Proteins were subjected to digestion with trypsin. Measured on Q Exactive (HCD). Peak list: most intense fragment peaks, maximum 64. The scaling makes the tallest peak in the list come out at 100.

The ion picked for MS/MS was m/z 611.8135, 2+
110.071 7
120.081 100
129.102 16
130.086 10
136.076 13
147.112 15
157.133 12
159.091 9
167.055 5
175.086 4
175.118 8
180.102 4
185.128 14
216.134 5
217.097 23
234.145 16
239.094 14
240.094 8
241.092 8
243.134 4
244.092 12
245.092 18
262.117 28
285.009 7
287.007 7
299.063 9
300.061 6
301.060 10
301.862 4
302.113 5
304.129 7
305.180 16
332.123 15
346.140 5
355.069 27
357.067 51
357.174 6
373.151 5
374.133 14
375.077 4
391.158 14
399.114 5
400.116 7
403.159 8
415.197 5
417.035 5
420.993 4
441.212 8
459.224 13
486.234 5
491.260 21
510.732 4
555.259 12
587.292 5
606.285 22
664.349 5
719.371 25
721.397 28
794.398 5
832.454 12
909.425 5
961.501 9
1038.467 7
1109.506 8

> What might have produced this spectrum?
FNELIDWASK 90%

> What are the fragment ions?
120.081 imm. F, 129.102 y1-H2O, 130.086 y1-NH3, 147.112 y1, 159.091 imm. W, 216.134 y2-H2O, 234.145 y2, 243.134 int(EL), 244.092 int(NE), 245.092 b2-NH3, 262.117 b2, 302.113 int(DW), 305.180 y3, 357.174 int(NEL), 373.151 b3-H2O, 374.133 b3-NH3, 391.158 b3, 415.197 int(IDW), 486.234 b4-H2O, 491.260 y4, 606.285 y5, 719.371 y6, 832.454 y7, 961.501 y8

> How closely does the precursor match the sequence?
The deviation from the calculated m/z of 611.8088 is +7.7 ppm.

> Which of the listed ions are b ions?
b2 and b3.